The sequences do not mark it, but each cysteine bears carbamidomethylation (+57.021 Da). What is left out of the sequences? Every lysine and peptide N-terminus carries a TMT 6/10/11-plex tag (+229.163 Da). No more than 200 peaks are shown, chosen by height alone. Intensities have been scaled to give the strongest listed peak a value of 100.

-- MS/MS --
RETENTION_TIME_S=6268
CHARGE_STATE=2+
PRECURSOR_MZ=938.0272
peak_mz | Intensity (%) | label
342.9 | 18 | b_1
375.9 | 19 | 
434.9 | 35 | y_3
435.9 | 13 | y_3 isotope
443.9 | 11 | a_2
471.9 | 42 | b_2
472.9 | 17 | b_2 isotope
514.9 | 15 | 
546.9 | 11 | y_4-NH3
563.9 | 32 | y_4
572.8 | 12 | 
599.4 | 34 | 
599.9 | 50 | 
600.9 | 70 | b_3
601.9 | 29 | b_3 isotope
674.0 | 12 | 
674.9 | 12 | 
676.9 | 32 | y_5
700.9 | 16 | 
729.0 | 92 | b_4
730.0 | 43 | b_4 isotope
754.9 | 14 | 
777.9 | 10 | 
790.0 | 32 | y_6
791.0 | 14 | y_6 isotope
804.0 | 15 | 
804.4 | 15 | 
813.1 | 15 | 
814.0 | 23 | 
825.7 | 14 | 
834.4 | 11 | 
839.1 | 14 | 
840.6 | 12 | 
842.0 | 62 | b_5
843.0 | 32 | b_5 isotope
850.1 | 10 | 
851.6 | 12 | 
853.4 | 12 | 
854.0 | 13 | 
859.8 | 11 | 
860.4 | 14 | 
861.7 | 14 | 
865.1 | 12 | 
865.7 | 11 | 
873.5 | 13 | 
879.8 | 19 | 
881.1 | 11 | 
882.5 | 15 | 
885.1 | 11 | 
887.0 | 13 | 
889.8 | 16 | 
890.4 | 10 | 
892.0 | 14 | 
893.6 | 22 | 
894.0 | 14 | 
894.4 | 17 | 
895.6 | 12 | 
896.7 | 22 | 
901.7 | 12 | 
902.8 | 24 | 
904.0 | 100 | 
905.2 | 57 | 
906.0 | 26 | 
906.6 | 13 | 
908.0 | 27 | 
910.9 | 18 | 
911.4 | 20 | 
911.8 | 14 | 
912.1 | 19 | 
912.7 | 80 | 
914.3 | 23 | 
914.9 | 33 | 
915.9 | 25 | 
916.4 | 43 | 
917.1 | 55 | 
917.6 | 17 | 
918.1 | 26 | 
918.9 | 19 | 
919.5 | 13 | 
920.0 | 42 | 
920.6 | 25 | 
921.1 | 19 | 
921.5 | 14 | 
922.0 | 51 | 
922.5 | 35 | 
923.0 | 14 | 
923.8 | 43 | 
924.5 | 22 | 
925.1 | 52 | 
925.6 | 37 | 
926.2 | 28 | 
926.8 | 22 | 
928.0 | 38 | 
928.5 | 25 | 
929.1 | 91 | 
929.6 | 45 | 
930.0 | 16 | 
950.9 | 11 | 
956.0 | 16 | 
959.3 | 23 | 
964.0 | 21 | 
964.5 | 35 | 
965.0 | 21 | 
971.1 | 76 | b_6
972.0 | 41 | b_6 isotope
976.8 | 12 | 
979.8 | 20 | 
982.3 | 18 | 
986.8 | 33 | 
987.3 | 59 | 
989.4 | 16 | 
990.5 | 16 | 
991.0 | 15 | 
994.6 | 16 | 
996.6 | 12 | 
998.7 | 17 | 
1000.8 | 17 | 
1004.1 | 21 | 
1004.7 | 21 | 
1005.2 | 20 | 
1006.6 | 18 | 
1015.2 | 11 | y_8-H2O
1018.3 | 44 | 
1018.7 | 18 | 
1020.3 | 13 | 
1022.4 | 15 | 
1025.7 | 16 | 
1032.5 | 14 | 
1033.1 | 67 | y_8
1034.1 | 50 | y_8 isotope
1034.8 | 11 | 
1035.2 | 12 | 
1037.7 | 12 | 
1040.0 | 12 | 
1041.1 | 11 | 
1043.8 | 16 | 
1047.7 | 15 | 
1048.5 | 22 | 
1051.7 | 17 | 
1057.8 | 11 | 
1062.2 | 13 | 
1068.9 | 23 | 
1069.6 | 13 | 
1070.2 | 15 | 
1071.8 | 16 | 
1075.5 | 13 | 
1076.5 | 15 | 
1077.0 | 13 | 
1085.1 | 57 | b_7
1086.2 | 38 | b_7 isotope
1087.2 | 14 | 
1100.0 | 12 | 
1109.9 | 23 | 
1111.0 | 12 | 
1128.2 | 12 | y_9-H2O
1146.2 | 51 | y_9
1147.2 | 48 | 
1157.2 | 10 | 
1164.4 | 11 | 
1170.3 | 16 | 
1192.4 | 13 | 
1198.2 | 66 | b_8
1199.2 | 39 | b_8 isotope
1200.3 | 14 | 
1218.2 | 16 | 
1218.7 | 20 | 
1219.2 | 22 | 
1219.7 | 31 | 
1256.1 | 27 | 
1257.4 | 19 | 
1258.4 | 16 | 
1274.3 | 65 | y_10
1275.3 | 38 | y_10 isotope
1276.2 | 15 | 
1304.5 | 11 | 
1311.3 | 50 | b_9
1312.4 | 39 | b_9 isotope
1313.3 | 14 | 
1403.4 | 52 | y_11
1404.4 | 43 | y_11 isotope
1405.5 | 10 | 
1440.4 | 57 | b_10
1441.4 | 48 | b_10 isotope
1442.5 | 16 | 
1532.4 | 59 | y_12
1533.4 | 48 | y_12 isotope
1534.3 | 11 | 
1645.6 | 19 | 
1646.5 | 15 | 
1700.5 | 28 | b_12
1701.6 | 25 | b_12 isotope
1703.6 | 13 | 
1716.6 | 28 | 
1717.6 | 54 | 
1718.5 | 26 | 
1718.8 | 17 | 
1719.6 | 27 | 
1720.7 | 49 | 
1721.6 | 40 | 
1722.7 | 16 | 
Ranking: {"LEEQLENLIEFIR": "99%"}
Molecular formula: C82[13C]4H140N19[15N]O26
Monoisotopic mass: 1874.0352 Da
Share of listed intensity explained: 32%
Bonds covered: 11 of 12
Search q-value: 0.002
Taxon: Homo sapiens
Observed mass: 1874.040 Da

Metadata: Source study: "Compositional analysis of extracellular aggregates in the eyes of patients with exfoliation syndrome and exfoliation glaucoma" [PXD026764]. Source organism: Homo sapiens. Conditions of this sample: material: lens capsule; fraction: 29% acetonitrile elution step. The peptides come from proteins digested with trypsin. How were the spectra acquired? On Orbitrap Fusion, using CID. Fragment tolerance: 0.5 m/z.